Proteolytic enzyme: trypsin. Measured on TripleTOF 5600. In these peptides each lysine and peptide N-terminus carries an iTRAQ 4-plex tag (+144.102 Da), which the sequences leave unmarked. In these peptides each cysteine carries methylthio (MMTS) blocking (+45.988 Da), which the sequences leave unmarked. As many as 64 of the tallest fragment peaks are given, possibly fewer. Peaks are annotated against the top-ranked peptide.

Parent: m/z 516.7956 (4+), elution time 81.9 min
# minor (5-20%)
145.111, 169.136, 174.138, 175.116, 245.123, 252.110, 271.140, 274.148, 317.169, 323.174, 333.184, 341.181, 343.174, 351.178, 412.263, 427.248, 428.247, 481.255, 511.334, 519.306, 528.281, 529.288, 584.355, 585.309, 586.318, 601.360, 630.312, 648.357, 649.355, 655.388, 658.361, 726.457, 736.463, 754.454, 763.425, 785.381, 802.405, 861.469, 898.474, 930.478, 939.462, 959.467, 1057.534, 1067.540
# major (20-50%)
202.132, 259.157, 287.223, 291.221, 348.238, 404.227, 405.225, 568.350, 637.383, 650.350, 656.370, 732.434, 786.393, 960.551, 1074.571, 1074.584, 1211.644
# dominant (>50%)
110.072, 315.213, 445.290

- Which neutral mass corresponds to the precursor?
  Multiplying (m/z − 1.00728) by 4 gives a neutral mass of 2063.153 Da.

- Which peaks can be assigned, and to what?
  348.238 y2 +GK
445.290 y3 +P
732.434 y5 +MR
861.469 y6 +E
960.551 y7 +V
1074.584 y8 +N
1211.644 y9 +H
202.132 b1 +G
315.213 b2 +I
412.263 b3 +P
511.334 b4 +V
568.350 b5 +G
655.388 b6 +S
754.454 b7 +V
584.355 y4-NH3
529.288 y8-NH3++
637.383 b6-H2O
658.361 b12-NH3++
174.138 a1
287.223 a2
726.457 a7
252.110 internal-HN
341.181 internal-PVGS
351.178 internal-VHN
110.072 immonium H

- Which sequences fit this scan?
  #1 GIPVGSVVHNVEMRPGK, 0.99